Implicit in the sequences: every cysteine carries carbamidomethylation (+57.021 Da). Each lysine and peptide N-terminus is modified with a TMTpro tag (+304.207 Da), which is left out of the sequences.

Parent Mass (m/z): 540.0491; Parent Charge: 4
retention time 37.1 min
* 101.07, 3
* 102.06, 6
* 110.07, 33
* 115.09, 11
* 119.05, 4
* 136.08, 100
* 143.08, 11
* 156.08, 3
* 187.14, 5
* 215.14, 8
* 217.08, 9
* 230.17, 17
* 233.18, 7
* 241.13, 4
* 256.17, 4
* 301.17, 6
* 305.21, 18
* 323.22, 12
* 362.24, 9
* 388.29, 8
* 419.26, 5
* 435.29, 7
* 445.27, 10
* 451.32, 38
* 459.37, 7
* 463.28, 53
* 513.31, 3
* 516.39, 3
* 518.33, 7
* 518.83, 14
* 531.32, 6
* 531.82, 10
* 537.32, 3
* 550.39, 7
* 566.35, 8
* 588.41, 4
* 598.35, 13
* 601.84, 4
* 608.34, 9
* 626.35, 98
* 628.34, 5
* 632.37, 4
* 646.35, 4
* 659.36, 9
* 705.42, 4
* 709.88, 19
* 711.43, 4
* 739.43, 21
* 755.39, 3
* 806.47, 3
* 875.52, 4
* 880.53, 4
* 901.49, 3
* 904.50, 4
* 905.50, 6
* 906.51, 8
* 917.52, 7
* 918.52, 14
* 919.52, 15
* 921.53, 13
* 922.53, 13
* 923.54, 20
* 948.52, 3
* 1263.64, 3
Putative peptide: GTYLTDETHREVK
Certainty: near certain
Other possibilities: -
Mods: only the fixed ones | Elemental formula: C82[13C]14H155N21[15N]4O30 | Calculated mass: 2156.1723 Da | Precursor error: -2.3 ppm | Bond coverage: 9 of 12 | Protein's organism: Homo sapiens | Stretches of unproven order: T8-E11
Annotated peaks: imm. Y (136.08); b3 (626.35); b2 (463.28); y1 (451.32); imm. H (110.07); b4 (739.43); y9(2+) (709.88); cleaved tag (305.21); a3 (598.35); b2-18 (445.27); int(TD) (217.08); b1 (362.24); y8(2+) (659.36); b3-18 (608.34); int(LT) (215.14); a2 (435.29); y2 (550.39); imm. E (102.06); int(LT-28) (187.14); y7(2+) (601.84); a4 (711.43); y6(2+) (537.32)

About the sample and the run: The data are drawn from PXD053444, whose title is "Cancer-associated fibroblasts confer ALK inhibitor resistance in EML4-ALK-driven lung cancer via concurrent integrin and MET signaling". The analysed material came from Homo sapiens. Proteins were proteolysed with trypsin. Instrument: Q Exactive; fragmentation: HCD.